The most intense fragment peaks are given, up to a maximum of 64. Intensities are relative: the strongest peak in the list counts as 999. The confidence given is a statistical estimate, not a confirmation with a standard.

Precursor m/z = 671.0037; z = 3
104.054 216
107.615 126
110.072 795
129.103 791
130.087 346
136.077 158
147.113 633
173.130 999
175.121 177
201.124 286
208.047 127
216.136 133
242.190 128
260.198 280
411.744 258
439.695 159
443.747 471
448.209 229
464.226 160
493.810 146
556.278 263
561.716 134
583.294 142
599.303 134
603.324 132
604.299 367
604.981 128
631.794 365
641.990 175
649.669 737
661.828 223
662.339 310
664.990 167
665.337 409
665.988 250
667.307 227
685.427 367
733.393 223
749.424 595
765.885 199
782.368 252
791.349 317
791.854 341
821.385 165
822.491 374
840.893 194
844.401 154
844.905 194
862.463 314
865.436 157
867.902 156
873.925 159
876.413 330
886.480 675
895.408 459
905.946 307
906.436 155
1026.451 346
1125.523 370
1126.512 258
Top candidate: SLGSHNANNMVHATM(ox)VALK - confident
Modifications: oxidation on M15
Theoretical neutral mass: 2009.9775 Da
Share of listed intensity explained: 72%
Bonds covered: 11 of 18
Measured neutral mass: 2009.989 Da
Order taken from the database: G3-A7, A13-M15
Annotation:
173.130  a2
110.072  imm. H
129.103  y1-H2O
649.669  prec-CH4SO³⁺
886.480  y8
147.113  y1
749.424  y7
443.747  y8²⁺
895.408  b9
665.337  prec-NH3³⁺
822.491  y8-CH4SO
1125.523  b11
604.299  y17³⁺
685.427  y7-CH4SO
631.794  b12²⁺
1026.451  b10
130.087  y1-NH3
791.854  b15²⁺ iso1
876.413  b17²⁺
791.349  b15²⁺
905.946  y17²⁺
201.124  b2
260.198  y2
448.209  b9²⁺
667.307  b7
104.054  imm. M
840.893  b16²⁺
641.990  y18³⁺
664.990  prec-H2O³⁺
464.226  b5-H2O
439.695  b9-NH3²⁺
867.902  b17-NH3²⁺
242.190  y2-H2O

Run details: The biological source of the sample is Desulfofundulus sp. TPOSR. The sample: strain: TPOSR (DSM 110707); genome: GCF_011393055.1; material: cells; treatment: lactate (20 mM) as electron donor; time: mid-exponential phase. Digestion protease: trypsin. Instrument: Orbitrap Exploris 480; fragmentation: HCD.